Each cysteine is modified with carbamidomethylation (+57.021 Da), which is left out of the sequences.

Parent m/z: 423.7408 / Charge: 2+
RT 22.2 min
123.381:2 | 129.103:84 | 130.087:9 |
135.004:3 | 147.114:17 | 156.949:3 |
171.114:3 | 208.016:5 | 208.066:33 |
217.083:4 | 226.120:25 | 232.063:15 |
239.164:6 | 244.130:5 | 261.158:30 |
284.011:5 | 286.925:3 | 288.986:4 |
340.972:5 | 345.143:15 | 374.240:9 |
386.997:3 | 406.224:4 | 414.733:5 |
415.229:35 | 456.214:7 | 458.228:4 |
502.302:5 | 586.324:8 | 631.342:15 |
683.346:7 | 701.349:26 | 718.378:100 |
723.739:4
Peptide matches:
1. KSEQLNK [99%]
Modifications: none | Theoretical neutral mass: 845.4607 Da | Share of listed intensity explained: 76% | Cleavages seen: 6 of 6 | Taxon: Homo sapiens | Neutral mass: 845.467 Da | Stretches of unproven order: none
Labelled peaks: 129.103 y1-H2O+ | 130.087 y1-NH3+ | 147.114 y1+ | 217.083 int. SE | 244.130 y2-NH3+ | 261.158 y2+ | 345.143 int. SEQ | 374.240 y3+ | 414.733 parent-H2O++ | 415.229 parent-NH3++ | 456.214 b4-NH3+ | 458.228 int. SEQL | 502.302 y4+ | 586.324 b5+ | 631.342 y5+ | 683.346 b6-NH3+ | 701.349 y6-NH3+ | 718.378 y6+

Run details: Organism(s): Homo sapiens. Enzyme: trypsin. Tandem mass spectra were obtained by HCD.